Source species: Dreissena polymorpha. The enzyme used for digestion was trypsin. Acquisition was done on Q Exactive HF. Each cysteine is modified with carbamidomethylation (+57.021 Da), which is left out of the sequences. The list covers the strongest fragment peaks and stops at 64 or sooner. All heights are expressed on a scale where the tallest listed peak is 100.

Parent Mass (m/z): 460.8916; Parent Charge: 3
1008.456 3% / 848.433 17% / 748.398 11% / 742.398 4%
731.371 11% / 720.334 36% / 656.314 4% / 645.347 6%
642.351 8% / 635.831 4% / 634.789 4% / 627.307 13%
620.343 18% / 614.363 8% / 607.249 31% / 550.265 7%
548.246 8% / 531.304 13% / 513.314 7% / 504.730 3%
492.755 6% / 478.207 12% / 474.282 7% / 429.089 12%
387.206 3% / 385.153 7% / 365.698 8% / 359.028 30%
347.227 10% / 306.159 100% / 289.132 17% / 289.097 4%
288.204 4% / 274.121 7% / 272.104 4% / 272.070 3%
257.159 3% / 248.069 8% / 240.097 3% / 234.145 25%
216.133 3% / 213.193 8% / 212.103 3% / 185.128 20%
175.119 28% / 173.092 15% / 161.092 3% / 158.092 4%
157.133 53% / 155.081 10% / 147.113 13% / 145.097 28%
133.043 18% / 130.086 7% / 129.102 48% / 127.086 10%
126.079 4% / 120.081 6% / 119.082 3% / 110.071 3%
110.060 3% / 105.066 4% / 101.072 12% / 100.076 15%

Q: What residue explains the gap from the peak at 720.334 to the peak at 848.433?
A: With a residue mass of 128.095, lysine (K) matches the gap of 128.099.

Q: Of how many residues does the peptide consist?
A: Number of residues: 12.

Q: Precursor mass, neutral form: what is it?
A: The neutral mass is 1379.653 Da, from (m/z − 1.00728) × 3.

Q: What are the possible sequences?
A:
  IATSCKIEGDMR | 0.99

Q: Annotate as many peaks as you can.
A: {"306.159": "y2", "157.133": "a2", "720.334": "y6", "607.249": "y5", "145.097": "AT-CO internal", "175.119": "y1", "185.128": "b2", "133.043": "imm. C(cam)", "289.132": "y2-NH3", "848.433": "y7", "173.092": "AT internal", "478.207": "y4", "155.081": "AT-H2O internal", "548.246": "y9++", "248.069": "SC internal", "158.092": "y1-NH3", "1008.456": "y8", "504.730": "y8++"}

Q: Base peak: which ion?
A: At m/z 306.159: y2, corresponding to the last 2 residues (MR), charge 1+.